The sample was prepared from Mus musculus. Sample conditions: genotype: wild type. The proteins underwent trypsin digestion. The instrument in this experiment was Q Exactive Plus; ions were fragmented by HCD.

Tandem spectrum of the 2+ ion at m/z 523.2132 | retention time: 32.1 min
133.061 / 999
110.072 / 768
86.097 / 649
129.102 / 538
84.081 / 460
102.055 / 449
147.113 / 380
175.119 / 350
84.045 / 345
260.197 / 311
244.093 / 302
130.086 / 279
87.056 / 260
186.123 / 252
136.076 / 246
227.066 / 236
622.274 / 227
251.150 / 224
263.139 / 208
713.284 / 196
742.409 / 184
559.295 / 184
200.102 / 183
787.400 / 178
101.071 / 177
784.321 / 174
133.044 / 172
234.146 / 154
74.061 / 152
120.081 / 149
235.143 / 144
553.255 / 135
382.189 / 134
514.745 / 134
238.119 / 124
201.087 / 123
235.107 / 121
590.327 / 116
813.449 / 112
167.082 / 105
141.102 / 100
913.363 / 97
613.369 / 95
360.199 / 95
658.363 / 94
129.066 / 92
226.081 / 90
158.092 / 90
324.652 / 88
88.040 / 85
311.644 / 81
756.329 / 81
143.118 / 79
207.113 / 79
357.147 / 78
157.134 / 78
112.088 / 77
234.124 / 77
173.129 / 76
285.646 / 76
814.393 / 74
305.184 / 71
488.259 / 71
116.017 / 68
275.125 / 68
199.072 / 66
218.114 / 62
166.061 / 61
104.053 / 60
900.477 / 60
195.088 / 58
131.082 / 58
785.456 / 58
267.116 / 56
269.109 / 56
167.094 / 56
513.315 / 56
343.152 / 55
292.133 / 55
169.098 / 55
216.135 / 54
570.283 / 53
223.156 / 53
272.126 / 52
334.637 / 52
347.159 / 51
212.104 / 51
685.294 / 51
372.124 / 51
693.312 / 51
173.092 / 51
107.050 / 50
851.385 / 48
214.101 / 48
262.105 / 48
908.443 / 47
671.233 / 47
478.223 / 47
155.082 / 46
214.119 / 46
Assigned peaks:
y1 133.061
immonium H 110.072
immonium L/I 86.097
immonium E 102.055
immonium E-H2O 84.045
y2-H2O 244.093
immonium N 87.056
b2 251.150
b6 713.284
b7 784.321
immonium C(cam) 133.044
b5 553.255
b3 382.189
b8 913.363
a7 756.329
b6(2+) 357.147
immonium M 104.053
a2 223.156
a6 685.294
y2 262.105
Peptide matches: {"IHMGNC[Carbamidomethyl]AEN": "98%"}
Modified residues: carbamidomethylation on C6
Calculated mass: 1044.4117 Da
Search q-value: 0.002
Protein match: Acetyl-CoA acetyltransferase, mitochondrial (Acat1, Q8QZT1)
Position in protein: 188-196
Taxon: Mus musculus